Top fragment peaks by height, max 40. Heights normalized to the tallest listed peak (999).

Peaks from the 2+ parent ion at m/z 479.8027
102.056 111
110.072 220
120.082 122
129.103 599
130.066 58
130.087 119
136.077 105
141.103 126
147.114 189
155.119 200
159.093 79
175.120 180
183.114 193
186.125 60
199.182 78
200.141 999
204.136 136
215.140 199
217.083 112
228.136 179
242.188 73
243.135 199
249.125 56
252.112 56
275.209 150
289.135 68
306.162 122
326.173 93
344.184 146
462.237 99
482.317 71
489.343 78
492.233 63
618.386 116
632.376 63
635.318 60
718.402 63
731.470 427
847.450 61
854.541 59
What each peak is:
* 147.114 = y1 +K
* 275.209 = y2 +K
* 489.343 = y4 +TL
* 618.386 = y5 +E
* 731.470 = y6 +L
* 228.136 = b2 +NI
* 129.103 = y1-H2O
* 130.087 = y1-NH3
* 200.141 = a2
* 326.173 = int(LET-H2O)
* 344.184 = int(LET)
* 102.056 = immonium E
Sequences that fit: {"NILETLKK": 0.99}
Modified residues: none | Mass error: +5.2 ppm | Explained intensity: 52% | Bonds covered: 5 of 7 | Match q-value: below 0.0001 | From protein: NADPH--cytochrome P450 reductase (NCP1, A0A1D8PLR7) | Residues: 48-55 | Protein's organism: Candida albicans | Observed mass: 957.591 Da | Order not fixed by the main ion series: N1-I2, T5-L6

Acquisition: Sample species: Candida albicans. The sample: material: isolated mitochondria; extract: FASP trypsin digest. Digestion protease: trypsin. MS/MS on LTQ Orbitrap Elite, fragmentation by HCD.